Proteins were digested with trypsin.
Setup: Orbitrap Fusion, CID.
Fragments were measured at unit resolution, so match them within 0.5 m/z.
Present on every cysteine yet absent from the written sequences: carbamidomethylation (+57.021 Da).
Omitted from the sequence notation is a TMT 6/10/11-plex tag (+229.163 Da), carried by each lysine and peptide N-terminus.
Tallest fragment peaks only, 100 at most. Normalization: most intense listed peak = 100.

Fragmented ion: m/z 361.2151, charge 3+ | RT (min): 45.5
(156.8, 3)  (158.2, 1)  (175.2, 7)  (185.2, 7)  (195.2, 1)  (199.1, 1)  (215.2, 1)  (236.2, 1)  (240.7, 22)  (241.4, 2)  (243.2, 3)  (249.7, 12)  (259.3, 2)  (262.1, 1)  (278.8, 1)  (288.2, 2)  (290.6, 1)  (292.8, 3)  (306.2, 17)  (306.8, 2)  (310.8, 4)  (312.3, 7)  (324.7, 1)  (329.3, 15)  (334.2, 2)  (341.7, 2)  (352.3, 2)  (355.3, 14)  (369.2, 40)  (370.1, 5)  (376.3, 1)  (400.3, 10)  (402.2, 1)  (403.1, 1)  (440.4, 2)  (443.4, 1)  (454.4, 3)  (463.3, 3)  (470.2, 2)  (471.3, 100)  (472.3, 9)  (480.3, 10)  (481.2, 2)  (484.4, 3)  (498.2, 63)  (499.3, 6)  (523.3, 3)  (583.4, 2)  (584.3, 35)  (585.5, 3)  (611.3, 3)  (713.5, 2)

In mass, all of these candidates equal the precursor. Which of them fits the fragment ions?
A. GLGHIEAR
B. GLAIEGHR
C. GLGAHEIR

Pick B, GLAIEGHR. The matched b and y ions number 4 for A, 15 for B and 5 for C.

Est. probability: 0.99
Interpreted peaks: 471.3 is b3, 498.2 is y4, 369.2 is y3, 584.3 is b4, 240.7 is y4-18(2+), 306.2 is y5(2+), 355.3 is p-18(3+), 249.7 is y4(2+), 400.3 is b2, 480.3 is y4-18, 472.3 is b3 isotope, 175.2 is y1, 185.2 is y3(2+), 312.3 is y2, 499.3 is y4 isotope, 370.1 is y3 isotope, 611.3 is y5, 585.5 is b4 isotope, 156.8 is y2(2+), 292.8 is b4(2+), 713.5 is b5, 352.3 is y3-17, 259.3 is a1, 481.2 is y4-18 isotope